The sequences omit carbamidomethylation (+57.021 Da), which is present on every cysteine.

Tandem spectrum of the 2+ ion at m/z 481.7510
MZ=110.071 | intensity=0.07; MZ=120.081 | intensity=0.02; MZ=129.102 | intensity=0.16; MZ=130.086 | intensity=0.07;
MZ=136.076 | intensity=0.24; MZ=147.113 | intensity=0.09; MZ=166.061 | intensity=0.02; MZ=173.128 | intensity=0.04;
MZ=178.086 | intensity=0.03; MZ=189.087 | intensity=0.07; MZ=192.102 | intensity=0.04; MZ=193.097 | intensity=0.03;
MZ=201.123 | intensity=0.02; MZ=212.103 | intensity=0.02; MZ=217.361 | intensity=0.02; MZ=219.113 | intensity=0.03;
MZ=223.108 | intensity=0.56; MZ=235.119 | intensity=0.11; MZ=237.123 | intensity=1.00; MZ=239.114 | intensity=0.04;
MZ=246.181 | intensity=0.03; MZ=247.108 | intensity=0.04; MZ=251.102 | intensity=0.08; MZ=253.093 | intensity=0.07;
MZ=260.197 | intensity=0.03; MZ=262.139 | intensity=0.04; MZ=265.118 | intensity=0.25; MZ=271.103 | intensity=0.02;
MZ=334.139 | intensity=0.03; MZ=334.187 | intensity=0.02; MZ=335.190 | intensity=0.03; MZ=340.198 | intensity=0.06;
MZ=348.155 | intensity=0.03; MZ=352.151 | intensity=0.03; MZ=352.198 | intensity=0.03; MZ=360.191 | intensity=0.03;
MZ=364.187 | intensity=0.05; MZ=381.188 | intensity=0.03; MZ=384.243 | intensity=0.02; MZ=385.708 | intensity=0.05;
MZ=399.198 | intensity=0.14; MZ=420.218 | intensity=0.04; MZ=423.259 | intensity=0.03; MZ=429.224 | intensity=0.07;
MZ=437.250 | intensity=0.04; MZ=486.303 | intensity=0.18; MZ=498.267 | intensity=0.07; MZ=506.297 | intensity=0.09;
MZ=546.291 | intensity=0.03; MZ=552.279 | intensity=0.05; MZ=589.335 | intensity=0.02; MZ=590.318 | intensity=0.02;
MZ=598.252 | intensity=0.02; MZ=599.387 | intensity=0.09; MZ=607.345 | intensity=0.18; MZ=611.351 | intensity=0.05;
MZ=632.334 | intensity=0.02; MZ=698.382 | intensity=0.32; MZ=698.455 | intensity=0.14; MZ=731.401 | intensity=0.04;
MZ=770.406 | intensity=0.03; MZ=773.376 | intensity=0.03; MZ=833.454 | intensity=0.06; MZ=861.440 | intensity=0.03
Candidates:
- TYSLVHDK (99%)
Modifications: none
Molecular formula: C43H67N11O14
Theoretical neutral mass: 961.4869 Da
Precursor error: +0.6 ppm
Share of listed intensity explained: 64%
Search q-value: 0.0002
Protein match: Transcription elongation factor Eaf N-terminal domain-containing protein (A0A0F7SHJ5)
Residues: 149-156
Ion assignments:
237.123	a2
223.108	internal-YS-CO
698.382	y6
265.118	b2
136.076	imm Y
129.102	y1-H2O
399.198	y3
147.113	y1
251.102	internal-YS
110.071	imm H
253.093	internal-HD
130.086	y1-NH3
498.267	y4
611.351	y5
437.250	internal-SLVH
262.139	y2
247.108	b2-H2O
173.128	internal-SL-CO
546.291	b5-H2O
334.139	b3-H2O
861.440	y7
381.188	y3-H2O
352.151	b3
201.123	internal-SL
Probably mixed in: TYVLPNKK, charge 2, m/z 481.79; its peaks: b3 364.187, y4 486.303, y5 599.387, y6 698.455

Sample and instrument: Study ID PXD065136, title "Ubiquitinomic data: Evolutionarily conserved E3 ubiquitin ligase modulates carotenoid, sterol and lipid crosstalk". Taxonomy: Phaffia rhodozyma. The sample: strain: CBS 6938; genotype: wild type; material: cells; time: 12 h culture; extract: K-ε-GG ubiquitin remnant peptide enrichment. The sample was digested using trypsin. Acquisition: HCD on Q Exactive HF-X.